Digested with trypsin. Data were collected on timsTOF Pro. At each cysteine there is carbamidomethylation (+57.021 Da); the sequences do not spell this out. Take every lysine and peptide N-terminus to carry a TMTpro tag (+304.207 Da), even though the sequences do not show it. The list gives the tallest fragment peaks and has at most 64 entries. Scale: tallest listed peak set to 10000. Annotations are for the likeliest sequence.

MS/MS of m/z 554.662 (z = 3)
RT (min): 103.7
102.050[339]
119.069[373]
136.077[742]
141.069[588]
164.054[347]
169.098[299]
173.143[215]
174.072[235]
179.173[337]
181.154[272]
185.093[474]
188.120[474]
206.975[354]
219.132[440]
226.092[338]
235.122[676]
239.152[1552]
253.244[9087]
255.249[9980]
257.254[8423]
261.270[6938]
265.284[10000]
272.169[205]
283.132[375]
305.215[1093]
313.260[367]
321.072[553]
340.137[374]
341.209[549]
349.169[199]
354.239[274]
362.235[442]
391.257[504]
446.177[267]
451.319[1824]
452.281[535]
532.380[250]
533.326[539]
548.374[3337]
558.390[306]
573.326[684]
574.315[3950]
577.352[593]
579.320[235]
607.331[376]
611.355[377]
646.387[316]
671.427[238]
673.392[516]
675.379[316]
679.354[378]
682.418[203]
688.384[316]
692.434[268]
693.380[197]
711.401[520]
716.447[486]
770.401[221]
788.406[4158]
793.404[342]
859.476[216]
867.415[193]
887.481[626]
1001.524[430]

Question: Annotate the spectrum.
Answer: tag ion = 305.215, b1 = 362.235, y1 = 451.319, y2 = 548.374, b3 = 574.315, b4 = 673.392, b5-H2O = 770.401, b5 = 788.406, b6 = 887.481, b7 = 1001.524

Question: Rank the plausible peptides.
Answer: GPDVDVNLPK
Estimated probability: 0.99

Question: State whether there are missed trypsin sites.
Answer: Zero.

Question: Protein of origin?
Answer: Neuroblast differentiation-associated protein AHNAK isoform X20 (Ahnak, A0A9J7GVT0), residues 1143 to 1152 (other genes whose proteins hold it: 1).

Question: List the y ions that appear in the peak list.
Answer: y1 and y2.

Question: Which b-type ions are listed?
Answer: b1, b3, b4, b5, b6 and b7.